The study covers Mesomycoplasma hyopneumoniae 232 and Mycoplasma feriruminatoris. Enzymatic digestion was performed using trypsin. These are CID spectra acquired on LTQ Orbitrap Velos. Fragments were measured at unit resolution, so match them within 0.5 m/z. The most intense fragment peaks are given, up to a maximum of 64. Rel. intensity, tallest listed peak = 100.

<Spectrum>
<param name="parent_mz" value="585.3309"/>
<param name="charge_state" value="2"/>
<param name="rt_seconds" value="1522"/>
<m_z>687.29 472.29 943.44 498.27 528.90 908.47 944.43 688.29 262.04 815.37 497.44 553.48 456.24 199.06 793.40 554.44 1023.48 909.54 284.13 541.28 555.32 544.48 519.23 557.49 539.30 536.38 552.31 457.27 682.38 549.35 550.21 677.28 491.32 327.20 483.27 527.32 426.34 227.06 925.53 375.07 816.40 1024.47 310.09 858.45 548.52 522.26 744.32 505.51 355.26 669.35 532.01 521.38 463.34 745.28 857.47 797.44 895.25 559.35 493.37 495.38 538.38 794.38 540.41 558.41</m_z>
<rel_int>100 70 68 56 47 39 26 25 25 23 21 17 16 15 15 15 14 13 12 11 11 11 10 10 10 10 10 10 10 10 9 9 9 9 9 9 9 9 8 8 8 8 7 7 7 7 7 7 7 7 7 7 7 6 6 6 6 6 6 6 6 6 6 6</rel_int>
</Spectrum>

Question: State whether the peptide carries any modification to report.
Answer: No, nothing to report.

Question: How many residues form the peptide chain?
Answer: Its length is 11 residues.

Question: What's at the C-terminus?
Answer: Lysine (K)

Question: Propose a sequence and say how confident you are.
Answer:
- LIGAKPVNDDK (99%)

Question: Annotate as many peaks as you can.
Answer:
262.04 → y2
687.29 → y6
815.37 → y7
943.44 → y9
472.29 → y9++
528.90 → y10++
227.06 → b2
284.13 → b3
355.26 → b4
483.27 → b5
793.40 → b8
908.47 → b9
1023.48 → b10
669.35 → y6-H2O
797.44 → y7-H2O
199.06 → a2
327.20 → a4
552.31 → a6
688.29 → y6 M+1
794.38 → b8 M+1
816.40 → y7 M+1
909.54 → b9 M+1
944.43 → y9 M+1
1024.47 → b10 M+1

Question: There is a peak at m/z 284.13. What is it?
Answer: You are looking at b3 at m/z 284.13, which corresponds to the first 3 residues (LIG), charge 1+.

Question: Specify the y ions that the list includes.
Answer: y2, y6, y7, y9 and y10.